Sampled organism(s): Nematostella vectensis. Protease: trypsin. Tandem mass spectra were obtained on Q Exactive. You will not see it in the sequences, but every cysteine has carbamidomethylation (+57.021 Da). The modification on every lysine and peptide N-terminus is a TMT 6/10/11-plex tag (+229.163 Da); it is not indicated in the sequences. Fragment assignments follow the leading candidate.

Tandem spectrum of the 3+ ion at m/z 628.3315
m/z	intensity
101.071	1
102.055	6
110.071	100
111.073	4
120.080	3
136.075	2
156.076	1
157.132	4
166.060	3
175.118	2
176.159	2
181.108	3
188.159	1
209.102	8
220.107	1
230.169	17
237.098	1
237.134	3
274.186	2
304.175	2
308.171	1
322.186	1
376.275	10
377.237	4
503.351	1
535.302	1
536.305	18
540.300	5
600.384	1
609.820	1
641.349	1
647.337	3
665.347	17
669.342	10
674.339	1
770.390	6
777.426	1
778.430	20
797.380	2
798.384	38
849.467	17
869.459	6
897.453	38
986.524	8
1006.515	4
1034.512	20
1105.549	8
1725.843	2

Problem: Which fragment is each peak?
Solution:
102.06 immonium E
110.07 immonium H
120.08 immonium F
136.08 immonium Y
181.11 internal HA-CO
209.10 internal HA
230.17 whole tag
237.13 internal VH
308.17 internal VHA
322.19 internal HAL
376.28 y1
377.24 b1
536.31 y2
540.30 b2
609.82 b8(2+)
641.35 a3
647.34 y3-H2O
665.35 y3
669.34 b3
674.34 b9(2+)
770.39 a4
778.43 y4
798.38 b4
849.47 y5
869.46 a5
897.45 b5
986.52 y6
1006.52 a6
1034.51 b6
1105.55 b7

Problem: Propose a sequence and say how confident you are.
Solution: FYEEVHALECK [99%]

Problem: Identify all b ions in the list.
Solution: b1, b2, b3, b4, b5, b6, b7, b8 and b9.

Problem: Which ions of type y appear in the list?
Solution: y1, y2, y3, y4, y5 and y6.

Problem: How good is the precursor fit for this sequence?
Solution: Using the theoretical m/z of 628.3306, one obtains an error of +1.4 ppm.

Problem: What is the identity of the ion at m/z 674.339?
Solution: At m/z 674.339 the ion is b9(2+), which denotes the first 9 residues (FYEEVHALE), charge 2+.